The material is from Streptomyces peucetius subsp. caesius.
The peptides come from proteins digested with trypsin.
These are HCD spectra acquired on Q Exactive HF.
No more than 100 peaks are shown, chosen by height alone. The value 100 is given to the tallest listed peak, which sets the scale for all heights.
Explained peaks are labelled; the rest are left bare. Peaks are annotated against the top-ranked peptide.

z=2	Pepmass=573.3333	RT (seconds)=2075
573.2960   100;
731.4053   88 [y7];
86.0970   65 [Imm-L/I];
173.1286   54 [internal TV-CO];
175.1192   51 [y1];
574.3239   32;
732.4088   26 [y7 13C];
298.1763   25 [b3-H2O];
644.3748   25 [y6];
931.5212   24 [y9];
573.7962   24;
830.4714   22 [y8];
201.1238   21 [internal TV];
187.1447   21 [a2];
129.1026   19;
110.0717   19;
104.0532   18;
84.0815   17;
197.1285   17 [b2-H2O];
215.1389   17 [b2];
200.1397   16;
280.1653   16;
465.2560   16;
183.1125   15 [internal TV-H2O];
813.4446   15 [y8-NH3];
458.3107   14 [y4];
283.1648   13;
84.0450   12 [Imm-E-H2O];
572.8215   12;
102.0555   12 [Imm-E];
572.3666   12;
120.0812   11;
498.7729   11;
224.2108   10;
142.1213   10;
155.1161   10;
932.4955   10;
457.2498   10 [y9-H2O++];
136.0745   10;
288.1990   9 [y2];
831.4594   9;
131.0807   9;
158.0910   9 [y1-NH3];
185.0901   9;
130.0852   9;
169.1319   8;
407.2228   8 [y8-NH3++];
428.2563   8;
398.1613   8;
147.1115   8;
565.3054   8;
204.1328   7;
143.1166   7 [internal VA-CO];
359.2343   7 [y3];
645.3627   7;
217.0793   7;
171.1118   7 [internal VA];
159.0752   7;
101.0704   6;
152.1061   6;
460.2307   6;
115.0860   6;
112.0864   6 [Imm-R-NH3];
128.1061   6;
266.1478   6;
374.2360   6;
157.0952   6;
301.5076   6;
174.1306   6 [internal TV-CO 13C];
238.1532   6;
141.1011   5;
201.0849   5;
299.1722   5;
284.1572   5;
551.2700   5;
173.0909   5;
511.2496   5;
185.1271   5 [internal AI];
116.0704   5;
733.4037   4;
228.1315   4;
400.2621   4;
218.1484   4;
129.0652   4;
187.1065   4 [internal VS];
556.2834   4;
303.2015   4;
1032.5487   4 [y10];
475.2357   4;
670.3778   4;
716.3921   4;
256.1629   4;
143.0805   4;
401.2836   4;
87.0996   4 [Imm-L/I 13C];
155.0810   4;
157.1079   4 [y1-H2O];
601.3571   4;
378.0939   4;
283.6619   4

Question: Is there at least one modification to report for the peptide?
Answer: No, nothing to report.

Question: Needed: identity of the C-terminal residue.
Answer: Arginine, written R.

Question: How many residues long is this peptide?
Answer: A total of 11 residues.

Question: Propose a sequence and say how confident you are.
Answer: LTTVSGEVAIR
ID confidence: very strong, 99%

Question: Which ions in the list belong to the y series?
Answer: y1, y2, y3, y4, y6, y7, y8, y9 and y10.

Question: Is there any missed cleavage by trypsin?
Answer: Missed cleavages: none.